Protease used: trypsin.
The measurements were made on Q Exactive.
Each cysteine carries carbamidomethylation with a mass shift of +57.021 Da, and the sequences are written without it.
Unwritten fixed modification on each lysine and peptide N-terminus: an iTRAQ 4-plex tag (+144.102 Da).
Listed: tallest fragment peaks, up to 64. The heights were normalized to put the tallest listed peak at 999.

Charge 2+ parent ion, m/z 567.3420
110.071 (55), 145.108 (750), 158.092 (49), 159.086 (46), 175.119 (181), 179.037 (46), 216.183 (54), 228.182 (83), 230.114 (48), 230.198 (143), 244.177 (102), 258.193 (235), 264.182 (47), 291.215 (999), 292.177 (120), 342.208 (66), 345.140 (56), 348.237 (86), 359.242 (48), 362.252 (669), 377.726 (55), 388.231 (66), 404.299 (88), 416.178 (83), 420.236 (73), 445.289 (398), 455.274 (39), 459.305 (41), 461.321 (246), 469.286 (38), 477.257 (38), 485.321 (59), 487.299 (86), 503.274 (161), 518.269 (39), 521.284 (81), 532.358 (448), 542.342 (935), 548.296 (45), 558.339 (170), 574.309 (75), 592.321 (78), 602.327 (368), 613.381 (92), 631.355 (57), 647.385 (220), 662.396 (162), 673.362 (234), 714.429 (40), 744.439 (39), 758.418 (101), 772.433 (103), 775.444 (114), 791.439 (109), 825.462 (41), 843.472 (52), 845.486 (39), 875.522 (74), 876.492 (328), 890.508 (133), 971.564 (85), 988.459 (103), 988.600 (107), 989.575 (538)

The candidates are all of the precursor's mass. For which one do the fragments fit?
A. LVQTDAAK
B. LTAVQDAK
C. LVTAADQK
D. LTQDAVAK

Best fit: D

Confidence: 99%
Peak identities: 291.215 y1; 362.252 y2; 461.321 y3; 532.358 y4; 647.385 y5; 775.444 y6; 876.492 y7; 258.193 b1; 359.242 b2; 487.299 b3; 602.327 b4; 673.362 b5; 772.433 b6; 843.472 b7; 758.418 y6-NH3; 469.286 b3-H2O; 825.462 b7-H2O; 230.198 a1; 459.305 a3; 744.439 a6; 558.339 precursor-H2O(2+); 230.114 int TQ; 345.140 int TQD; 416.178 int TQDA; 145.108 whole tag